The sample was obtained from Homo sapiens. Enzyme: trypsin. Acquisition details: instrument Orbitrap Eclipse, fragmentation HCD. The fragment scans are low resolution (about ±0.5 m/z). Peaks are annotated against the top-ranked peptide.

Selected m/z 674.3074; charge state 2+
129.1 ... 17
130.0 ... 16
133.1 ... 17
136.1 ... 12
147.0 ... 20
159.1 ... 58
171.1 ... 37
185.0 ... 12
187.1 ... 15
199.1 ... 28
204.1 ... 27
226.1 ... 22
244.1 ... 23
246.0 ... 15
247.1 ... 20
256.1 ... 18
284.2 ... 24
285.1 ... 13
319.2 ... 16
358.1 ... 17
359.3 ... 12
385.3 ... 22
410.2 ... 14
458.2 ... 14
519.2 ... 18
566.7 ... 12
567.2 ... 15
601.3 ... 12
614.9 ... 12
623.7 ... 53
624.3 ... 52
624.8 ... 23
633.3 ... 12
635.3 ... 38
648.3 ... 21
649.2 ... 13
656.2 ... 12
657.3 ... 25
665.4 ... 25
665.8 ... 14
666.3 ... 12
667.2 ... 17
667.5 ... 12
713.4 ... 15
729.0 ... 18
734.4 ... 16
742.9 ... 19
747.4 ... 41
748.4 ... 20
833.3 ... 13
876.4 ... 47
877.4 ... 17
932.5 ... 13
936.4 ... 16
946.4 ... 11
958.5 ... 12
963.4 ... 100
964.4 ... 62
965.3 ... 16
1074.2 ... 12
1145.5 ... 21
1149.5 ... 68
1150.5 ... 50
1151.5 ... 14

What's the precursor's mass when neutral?
Evaluating 2 × (m/z − 1.00728) gives 1346.600 Da.

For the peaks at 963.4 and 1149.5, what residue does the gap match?
The step is 186.1; tryptophan (W) has residue mass 186.1 and matches it.

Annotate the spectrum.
{"y1 +K": 147.0, "y2 +G": 204.1, "y3 +D": 319.2, "y5 +EA": 519.2, "y6 +E": 648.3, "y7 +V": 747.4, "y8 +E": 876.4, "y9 +S": 963.4, "y10 +W": 1149.5, "y11^2 +P": 623.7, "b2 +TP": 199.1, "b3 +W": 385.3, "b5 +SE": 601.3, "b8 +VEE": 958.5, "y1-18": 129.1, "y2-17": 187.1, "y9-17": 946.4, "a2": 171.1, "p-18^2": 665.4, "imm(W)": 159.1, "y7+i": 748.4, "y8+i": 877.4, "y9+i": 964.4, "y10+i": 1150.5}

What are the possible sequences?
TPWSEVEEADGK (99%)

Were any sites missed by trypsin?
No missed cleavages.